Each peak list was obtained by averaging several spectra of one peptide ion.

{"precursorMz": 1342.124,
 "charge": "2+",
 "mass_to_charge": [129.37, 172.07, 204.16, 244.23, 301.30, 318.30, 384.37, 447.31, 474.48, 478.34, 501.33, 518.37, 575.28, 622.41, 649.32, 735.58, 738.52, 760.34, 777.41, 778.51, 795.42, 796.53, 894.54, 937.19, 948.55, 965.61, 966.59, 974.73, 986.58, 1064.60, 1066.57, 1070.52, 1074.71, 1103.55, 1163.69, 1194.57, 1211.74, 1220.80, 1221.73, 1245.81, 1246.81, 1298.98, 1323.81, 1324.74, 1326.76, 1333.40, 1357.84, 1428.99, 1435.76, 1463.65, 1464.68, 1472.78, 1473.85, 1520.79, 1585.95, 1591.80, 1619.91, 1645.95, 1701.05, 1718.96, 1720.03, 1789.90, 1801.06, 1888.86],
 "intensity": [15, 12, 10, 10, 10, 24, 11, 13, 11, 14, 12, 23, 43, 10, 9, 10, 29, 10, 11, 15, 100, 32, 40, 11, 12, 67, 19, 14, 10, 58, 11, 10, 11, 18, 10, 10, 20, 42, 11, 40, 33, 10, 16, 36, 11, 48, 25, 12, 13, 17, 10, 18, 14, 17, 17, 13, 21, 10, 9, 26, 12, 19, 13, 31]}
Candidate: SGVFSGSC[Carbamidomethyl]TTNLDHGVVAVGYGAENGK
Confidence in the match: 99%
Formula: C113H175N33O41S; Intensity explained: 76%; Bond coverage: 20 of 26; Order not fixed by the main ion series: G2-V3, F4-S5, G6-S7, C8-T9, T10-N11, G26-K27
Fragment ions: 795.42 y(8) | 965.61 y(10) | 1064.60 y(11) | 1333.40 prec-H2O^2 | 575.28 y(6) | 1220.80 y(13) | 894.54 y(9) | 796.53 y(8) isotope | 1888.86 b(19) | 738.52 y(7) | 1718.96 b(17) | 1357.84 y(14) | 318.30 y(3) | 518.37 y(5) | 1619.91 b(16) | 1211.74 b(12) | 1789.90 b(18) | 1103.55 y(22)^2 | 1472.78 y(15) | 1463.65 b(14) | 1520.79 b(15) | 1585.95 y(16) | 778.51 y(8)-NH3 | 478.34 b(5) | 1473.85 y(15) isotope | 1435.76 a(14) | 1801.06 y(18) | 1591.80 a(16) | 447.31 y(4) | 1720.03 b(17) isotope | 501.33 y(5)-NH3 | 948.55 y(10)-NH3 | 1221.73 y(13) isotope | 777.41 y(8)-H2O | 1326.76 b(13) | 1070.52 a(11) | 301.30 y(3)-NH3 | 622.41 b(7) | 1298.98 y(26)^2 | 1194.57 b(12)-NH3 | 1163.69 y(12) | 1464.68 b(14) isotope | 244.23 b(3) | 204.16 y(2)

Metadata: Species of origin: Zea mays. MS2 fragmentation method: HCD. Fragments were measured at unit resolution, so match them within 0.5 m/z.